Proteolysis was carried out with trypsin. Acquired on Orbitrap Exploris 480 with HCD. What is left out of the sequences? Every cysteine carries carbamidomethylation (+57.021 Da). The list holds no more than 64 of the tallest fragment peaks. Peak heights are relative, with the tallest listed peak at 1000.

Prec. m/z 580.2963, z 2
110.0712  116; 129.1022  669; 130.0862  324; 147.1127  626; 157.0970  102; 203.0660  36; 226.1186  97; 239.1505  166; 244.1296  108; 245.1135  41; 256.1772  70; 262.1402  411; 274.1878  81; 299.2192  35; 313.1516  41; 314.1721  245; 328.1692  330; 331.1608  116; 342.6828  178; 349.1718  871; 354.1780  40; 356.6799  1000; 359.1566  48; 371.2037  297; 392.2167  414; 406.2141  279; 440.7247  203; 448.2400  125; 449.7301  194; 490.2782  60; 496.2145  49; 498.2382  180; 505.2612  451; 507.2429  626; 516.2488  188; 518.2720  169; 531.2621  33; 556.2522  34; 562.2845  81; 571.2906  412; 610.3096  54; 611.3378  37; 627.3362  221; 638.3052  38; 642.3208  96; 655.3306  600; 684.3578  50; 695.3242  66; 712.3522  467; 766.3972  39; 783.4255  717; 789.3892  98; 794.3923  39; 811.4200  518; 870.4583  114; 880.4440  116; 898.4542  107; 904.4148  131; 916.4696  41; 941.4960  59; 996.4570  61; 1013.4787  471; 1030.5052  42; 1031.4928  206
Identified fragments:
b6++ 356.6799
y3 349.1718
a7 783.4255
y1-H2O 129.1022
b9++ 507.2429
y1 147.1127
b5 655.3306
b7 811.4200
b9 1013.4787
b6 712.3522
y5 505.2612
prec-H2O++ 571.2906
y2 262.1402
b5++ 328.1692
y1-NH3 130.0862
b3 371.2037
b7++ 406.2141
a5 627.3362
b8-H2O++ 440.7247
b8++ 449.7301
b9-H2O++ 498.2382
b4 518.2720
b2-NH3 239.1505
y8 904.4148
y4 448.2400
y3-H2O 331.1608
imm. H 110.0712
b8-H2O 880.4440
a8 870.4583
y2-H2O 244.1296
b8 898.4542
int. GV 157.0970
y7 789.3892
y6 642.3208
b2 256.1772
b6-NH3 695.3242
b9-NH3 996.4570
a4 490.2782
a6 684.3578
int. GVSD 359.1566
y2-NH3 245.1135
y6-NH3++ 313.1516
b3-NH3 354.1780
b7-NH3 794.3923
b5-NH3 638.3052
int. SD 203.0660
Putative peptide: VRDFHGVSDK
Probability: 0.99
Modifications: none
Molecular formula: C50H78N16O16
Precursor error: -0.1 ppm
Residues whose order the peaks leave open: V1-R2